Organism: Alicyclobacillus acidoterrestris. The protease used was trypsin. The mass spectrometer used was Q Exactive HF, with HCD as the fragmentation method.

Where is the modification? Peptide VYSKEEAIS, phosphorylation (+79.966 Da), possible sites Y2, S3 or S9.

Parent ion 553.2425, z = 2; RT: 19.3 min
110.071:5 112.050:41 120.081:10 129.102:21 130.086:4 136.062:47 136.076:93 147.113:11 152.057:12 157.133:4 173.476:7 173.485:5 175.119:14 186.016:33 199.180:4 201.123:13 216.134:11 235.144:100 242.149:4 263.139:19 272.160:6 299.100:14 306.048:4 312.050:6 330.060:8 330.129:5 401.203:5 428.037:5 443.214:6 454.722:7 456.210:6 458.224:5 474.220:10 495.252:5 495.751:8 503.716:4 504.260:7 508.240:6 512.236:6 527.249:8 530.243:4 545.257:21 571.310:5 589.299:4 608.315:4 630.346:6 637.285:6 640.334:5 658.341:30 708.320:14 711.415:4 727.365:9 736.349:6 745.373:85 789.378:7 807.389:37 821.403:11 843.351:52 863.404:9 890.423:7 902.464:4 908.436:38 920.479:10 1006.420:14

Fits S9, not S3: y1 at 186.016, y2 at 299.100 and b7 at 807.389. Checked against y1 at 186.016, b7 at 807.389 and y7 at 843.351: S9 fits, no fit for Y2. The modification resides on S9; written in full, VYSKEEAIS(ph).

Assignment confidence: 99%
Fragment matches:
mz,ion
186.016,y1
299.100,y2
843.351,y7
1006.420,y8
503.716,y8++
263.139,b2
736.349,b6
807.389,b7
920.479,b8
201.123,y2-H3PO4
272.160,y3-H3PO4
401.203,y4-H3PO4
530.243,y5-H3PO4
658.341,y6-H3PO4
745.373,y7-H3PO4
908.436,y8-H3PO4
454.722,y8-H3PO4++
589.299,b5-H2O
789.378,b7-H2O
902.464,b8-H2O
235.144,a2
504.260,precursor-H3PO4++
216.134,internal SK
330.129,internal EEA
443.214,internal EEAI
458.224,internal KEEA
474.220,internal SKEE
508.240,internal YSKE
136.076,Y immonium